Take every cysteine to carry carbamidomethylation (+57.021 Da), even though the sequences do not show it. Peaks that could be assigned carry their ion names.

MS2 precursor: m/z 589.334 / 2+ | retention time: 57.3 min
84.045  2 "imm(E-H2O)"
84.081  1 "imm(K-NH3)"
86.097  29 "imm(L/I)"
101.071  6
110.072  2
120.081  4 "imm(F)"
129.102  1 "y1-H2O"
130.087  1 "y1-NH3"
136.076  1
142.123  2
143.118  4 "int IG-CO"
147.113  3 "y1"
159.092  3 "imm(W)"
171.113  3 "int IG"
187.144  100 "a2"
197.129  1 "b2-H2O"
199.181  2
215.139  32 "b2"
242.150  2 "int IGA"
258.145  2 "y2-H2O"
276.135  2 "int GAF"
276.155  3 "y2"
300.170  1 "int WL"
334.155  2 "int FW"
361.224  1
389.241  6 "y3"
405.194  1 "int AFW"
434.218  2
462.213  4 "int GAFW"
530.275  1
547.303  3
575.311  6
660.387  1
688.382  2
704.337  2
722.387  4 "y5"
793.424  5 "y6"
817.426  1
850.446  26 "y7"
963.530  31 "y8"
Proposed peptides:
1. TIIGAFWLEK, probability 99%
Modified residues: none | Elemental formula: C58H88N12O14 | Backbone bonds with an ion: 7 of 9 | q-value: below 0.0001 | Protein match: GDP-mannose pyrophosphatase (H16_A1065, Q0KCR5) | Species: Cupriavidus necator

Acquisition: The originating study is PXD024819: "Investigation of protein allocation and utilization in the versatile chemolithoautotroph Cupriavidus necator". Sample origin: Cupriavidus necator H16. Experimental condition: strain: H16 (DSM 428); genome: GCA_000009285.2; material: whole cells; setting: chemostat steady state; medium: minimal medium, ammonium limitation (fructose carbon source); dilution rate: 0.20 per hour. Proteins were subjected to digestion with trypsin. Spectra from Q Exactive HF, fragmentation method HCD.